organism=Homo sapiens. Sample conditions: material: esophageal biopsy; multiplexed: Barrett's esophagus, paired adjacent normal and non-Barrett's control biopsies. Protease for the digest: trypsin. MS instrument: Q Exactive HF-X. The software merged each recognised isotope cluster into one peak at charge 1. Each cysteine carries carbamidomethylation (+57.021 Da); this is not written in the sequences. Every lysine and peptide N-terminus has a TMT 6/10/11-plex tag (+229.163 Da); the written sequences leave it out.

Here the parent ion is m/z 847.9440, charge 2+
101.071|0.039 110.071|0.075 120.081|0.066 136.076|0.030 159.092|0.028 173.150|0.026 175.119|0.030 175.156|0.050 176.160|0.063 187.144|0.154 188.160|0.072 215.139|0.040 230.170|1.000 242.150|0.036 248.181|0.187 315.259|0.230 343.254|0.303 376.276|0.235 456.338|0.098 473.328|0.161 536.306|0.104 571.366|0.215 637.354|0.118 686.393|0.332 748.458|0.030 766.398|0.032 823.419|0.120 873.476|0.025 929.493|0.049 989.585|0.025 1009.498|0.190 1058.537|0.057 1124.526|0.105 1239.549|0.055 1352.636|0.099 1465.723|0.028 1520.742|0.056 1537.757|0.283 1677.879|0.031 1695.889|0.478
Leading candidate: ILDDWGETCK [0.99]
PTMs: only the fixed ones
Molecular formula: C69[13C]8H121N15[15N]2O23S
Monoisotopic mass: 1693.8751 Da
Precursor error: -1.0 ppm
Bond coverage: 9 of 9
Source protein: Mesencephalic astrocyte-derived neurotrophic factor (MANF, P55145)
Position in protein: 143-152
Taxon: Homo sapiens
Residues the ladder does not order: none
Assigned peaks:
101.071|0.039(n/a) 110.071|0.075(n/a) 120.081|0.066(n/a) 136.076|0.030(n/a) 159.092|0.028(immonium W) 173.150|0.026(n/a) 175.119|0.030(n/a) 175.156|0.050(n/a) 176.160|0.063(n/a) 187.144|0.154(n/a) 188.160|0.072(n/a) 215.139|0.040(n/a) 230.170|1.000(whole tag) 242.150|0.036(n/a) 248.181|0.187(n/a) 315.259|0.230(a1) 343.254|0.303(b1) 376.276|0.235(y1) 456.338|0.098(b2) 473.328|0.161(n/a) 536.306|0.104(y2) 571.366|0.215(b3) 637.354|0.118(y3) 686.393|0.332(b4) 748.458|0.030(n/a) 766.398|0.032(y4) 823.419|0.120(y5) 873.476|0.025(n/a) 929.493|0.049(b6) 989.585|0.025(n/a) 1009.498|0.190(y6) 1058.537|0.057(b7) 1124.526|0.105(y7) 1239.549|0.055(y8) 1352.636|0.099(y9) 1465.723|0.028(n/a) 1520.742|0.056(n/a) 1537.757|0.283(n/a) 1677.879|0.031(n/a) 1695.889|0.478(n/a)